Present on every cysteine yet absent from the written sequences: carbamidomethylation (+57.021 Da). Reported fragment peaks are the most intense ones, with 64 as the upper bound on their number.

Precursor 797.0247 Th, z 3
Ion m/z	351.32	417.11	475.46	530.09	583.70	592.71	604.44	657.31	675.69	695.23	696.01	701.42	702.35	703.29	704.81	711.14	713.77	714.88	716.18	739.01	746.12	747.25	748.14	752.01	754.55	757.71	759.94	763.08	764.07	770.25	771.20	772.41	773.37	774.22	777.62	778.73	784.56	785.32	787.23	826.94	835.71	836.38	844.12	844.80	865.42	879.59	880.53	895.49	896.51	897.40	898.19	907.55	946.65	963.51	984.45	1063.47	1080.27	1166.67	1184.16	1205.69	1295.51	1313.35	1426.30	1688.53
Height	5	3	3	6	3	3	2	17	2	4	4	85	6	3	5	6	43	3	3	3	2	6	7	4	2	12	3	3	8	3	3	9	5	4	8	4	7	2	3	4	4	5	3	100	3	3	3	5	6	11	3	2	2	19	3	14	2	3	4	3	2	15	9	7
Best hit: QNSATESADS(ph)IEIYVPEAQTR, 65%; QNSATES(ph)ADSIEIYVPEAQTR, 15%; QNS(ph)ATESADSIEIYVPEAQTR, 15%
Positional isomers that this scan does not fully resolve.
Source protein: Disks large-associated protein 4 (Dlgap4, B1AZP2); Position in protein: 971-991; Taxon: Mus musculus
What each peak is for the leading candidate:
b15^2	844.80
y6	701.42
b13^2	713.77
y8	963.51
b12^2	657.31
b12	1313.35
b13	1426.30
b15	1688.53
y6 iso1	702.35
y16-H3PO4^2	895.49
y13-H3PO4^2	752.01
b11^2	592.71
b8-H2O	771.20
y10	1205.69
b14-H3PO4^2	746.12

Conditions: The material is from Mus musculus. The sample: material: secondary neurospheres (neural stem cells). Digest: trypsin. The mass spectrometer was LTQ Orbitrap. MS2 resolution: low (0.5 m/z tolerance).